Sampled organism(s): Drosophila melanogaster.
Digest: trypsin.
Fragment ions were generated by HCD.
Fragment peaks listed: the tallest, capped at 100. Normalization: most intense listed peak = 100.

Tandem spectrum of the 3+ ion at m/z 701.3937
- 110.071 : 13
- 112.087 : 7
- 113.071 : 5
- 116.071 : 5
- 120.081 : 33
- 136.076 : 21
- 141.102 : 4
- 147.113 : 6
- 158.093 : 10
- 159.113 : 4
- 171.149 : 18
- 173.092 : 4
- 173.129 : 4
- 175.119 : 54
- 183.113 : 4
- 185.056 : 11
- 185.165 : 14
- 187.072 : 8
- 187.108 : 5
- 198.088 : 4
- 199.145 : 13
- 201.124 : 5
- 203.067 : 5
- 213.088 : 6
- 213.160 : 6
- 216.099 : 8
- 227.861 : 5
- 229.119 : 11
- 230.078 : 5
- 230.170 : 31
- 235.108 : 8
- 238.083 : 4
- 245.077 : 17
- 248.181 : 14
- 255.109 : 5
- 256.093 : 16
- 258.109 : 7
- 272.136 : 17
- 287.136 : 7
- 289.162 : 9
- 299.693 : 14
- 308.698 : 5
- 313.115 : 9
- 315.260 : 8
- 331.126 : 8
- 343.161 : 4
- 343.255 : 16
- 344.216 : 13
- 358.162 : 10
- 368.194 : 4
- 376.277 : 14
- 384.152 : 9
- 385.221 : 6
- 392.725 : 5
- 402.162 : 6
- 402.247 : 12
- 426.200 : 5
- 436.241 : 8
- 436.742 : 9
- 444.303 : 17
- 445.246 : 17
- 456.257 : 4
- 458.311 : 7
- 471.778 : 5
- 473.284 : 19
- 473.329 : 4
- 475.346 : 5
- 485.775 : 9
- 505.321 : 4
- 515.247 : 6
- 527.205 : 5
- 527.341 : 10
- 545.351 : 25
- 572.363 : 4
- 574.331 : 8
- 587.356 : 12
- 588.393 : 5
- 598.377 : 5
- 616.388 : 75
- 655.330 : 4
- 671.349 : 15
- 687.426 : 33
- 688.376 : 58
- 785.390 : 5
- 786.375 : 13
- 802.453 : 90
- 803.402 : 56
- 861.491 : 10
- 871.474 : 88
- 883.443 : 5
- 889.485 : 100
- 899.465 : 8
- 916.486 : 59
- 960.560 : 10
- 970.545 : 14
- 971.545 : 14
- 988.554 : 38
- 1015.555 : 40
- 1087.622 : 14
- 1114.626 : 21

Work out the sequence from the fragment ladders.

Precursor m/z 701.3937 at 3+ works out to 2101.159 Da neutral mass.

From the C-terminus, the y series, with water plus one proton (19.018) as its origin:
y1 175.119: +156.101 = R
y2 289.162: +114.043 = N
y3 402.247: +113.085 = L/I
y4 473.284: +71.037 = A
y5 574.331: +101.047 = T
y6 688.376: +114.045 = N
y7 803.402: +115.026 = D
y8 916.486: +113.084 = L/I
y9 1015.555: +99.069 = V
y10 1114.626: +99.071 = V
Remainder from the last y ion to MH+: 987.54 = an unread stretch

Stepping through the b ions from the N-terminus, beginning from a proton (1.007):
b1 343.255: +342.248 = L/I with the terminal +229.16
b2 444.303: +101.048 = T
b3 545.351: +101.048 = T
b4 616.388: +71.037 = A
b5 687.426: +71.038 = A
b6 802.453: +115.027 = D
b7 889.485: +87.032 = S
b8 988.554: +99.069 = V
b9 1087.622: +99.068 = V

With a calculated mass of 2101.158 Da, [TMT6plex]-LTTAADSVVVLDNTALNR is the matched peptide. These steps cannot tell L from I.

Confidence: almost certain
Ions assigned:
112.09,imm(R-NH3)
158.09,y1-NH3
159.11,internal SV-CO
171.15,internal VV-CO
173.09,internal TA
175.12,y1
185.06,internal DS-H2O
185.17,internal VL-CO
187.07,internal AD
187.11,internal SV
198.09,internal NT-H2O
199.15,internal VV
201.12,internal LD-CO
203.07,internal DS
213.16,internal VL
216.10,internal NT
229.12,internal LD
230.08,internal DN
230.17,tag ion
258.11,internal AAD
272.14,y2-NH3
287.14,internal NTA
289.16,y2
313.12,internal DNT-H2O
315.26,a1
331.13,internal DNT
343.16,internal LDN
343.26,b1
385.22,y3-NH3
402.16,internal DNTA
402.25,y3
444.30,b2
456.26,y4-NH3
473.28,y4
527.34,b3-H2O
545.35,b3
574.33,y5
588.39,a4
598.38,b4-H2O
616.39,b4
671.35,y6-NH3
687.43,b5
688.38,y6
785.39,y7-H2O
786.38,y7-NH3
802.45,b6
803.40,y7
861.49,a7
871.47,b7-H2O
889.49,b7
899.47,y8-NH3
916.49,y8
960.56,a8
970.55,b8-H2O
971.55,b8-H2O M+1
988.55,b8
1015.56,y9
1087.62,b9
1114.63,y10